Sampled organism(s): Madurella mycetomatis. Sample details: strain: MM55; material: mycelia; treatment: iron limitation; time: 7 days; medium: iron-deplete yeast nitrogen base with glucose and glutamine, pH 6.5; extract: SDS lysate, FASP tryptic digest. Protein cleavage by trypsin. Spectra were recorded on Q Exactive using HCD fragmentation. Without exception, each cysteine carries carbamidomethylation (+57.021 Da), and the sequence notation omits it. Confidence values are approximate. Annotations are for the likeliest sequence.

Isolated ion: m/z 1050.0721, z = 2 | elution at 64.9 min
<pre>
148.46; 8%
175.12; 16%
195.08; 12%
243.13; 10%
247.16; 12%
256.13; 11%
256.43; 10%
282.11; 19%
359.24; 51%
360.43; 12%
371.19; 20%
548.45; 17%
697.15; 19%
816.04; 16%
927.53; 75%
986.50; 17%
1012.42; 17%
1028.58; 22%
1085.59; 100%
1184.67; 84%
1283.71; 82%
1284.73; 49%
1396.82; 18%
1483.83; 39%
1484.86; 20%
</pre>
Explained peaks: [(175.12, "y(1)"), (359.24, "y(3)"), (927.53, "y(9)"), (1028.58, "y(10)"), (1085.59, "y(11)"), (1184.67, "y(12)"), (1283.71, "y(13)"), (1396.82, "y(14)"), (1483.83, "y(15)"), (256.13, "internal GTP")]
Putative IDs:
* ETSVQASIVVGTPGTVVDLAR	0.90
Error: +1.3 ppm; Matched intensity: 66%; From protein: RNA helicase (MMYC01_209672, A0A175VR00); Residues: 180-200; Organism: Madurella mycetomatis; Measured neutral mass: 2098.130 Da; Order not shown by the fragments: E1-A6, P13-D18, L19-A20